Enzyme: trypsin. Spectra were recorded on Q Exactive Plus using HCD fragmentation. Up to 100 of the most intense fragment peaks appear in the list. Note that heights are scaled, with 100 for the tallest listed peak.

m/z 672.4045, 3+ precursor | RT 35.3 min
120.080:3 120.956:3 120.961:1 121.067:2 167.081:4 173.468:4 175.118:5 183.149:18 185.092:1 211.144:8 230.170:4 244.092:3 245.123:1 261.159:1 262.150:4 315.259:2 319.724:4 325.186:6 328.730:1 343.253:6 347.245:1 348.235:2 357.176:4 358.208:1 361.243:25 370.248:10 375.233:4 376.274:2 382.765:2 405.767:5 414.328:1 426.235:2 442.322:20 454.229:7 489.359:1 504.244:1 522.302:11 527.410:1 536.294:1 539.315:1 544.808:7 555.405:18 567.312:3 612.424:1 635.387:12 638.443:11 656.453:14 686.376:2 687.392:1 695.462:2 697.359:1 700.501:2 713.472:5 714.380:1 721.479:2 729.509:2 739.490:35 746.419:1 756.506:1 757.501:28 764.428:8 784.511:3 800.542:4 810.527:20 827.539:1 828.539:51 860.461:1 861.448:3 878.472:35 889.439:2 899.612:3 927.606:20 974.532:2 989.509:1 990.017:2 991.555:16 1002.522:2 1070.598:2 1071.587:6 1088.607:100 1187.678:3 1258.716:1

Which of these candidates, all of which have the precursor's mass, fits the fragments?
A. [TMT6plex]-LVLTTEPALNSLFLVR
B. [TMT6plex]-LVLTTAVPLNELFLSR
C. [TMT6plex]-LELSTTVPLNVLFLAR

Chosen: B ([TMT6plex]-LVLTTAVPLNELFLSR). b and y ions matched to peaks: 7 for A, 19 for B and 2 for C.

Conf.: 99%
Interpreted peaks:
- 175.118: y1
- 262.150: y2
- 375.233: y3
- 522.302: y4
- 635.387: y5
- 764.428: y6
- 878.472: y7
- 991.555: y8
- 1088.607: y9
- 544.808: y9²⁺
- 1187.678: y10
- 1258.716: y11
- 343.253: b1
- 442.322: b2
- 555.405: b3
- 656.453: b4
- 757.501: b5
- 828.539: b6
- 927.606: b7
- 245.123: y2-NH3
- 358.208: y3-NH3
- 746.419: y6-H2O
- 860.461: y7-H2O
- 861.448: y7-NH3
- 974.532: y8-NH3
- 1070.598: y9-H2O
- 1071.587: y9-NH3
- 536.294: y9-NH3²⁺
- 638.443: b4-H2O
- 739.490: b5-H2O
- 810.527: b6-H2O
- 315.259: a1
- 414.328: a2
- 527.410: a3
- 729.509: a5
- 800.542: a6
- 899.612: a7
- 183.149: int. PL-CO
- 211.144: int. PL
- 244.092: int. NE
- 261.159: int. LF
- 325.186: int. PLN
- 357.176: int. LNE
- 454.229: int. PLNE
- 504.244: int. NELF
- 567.312: int. PLNEL
- 714.380: int. PLNELF
- 120.080: F immonium
- 230.170: cleaved tag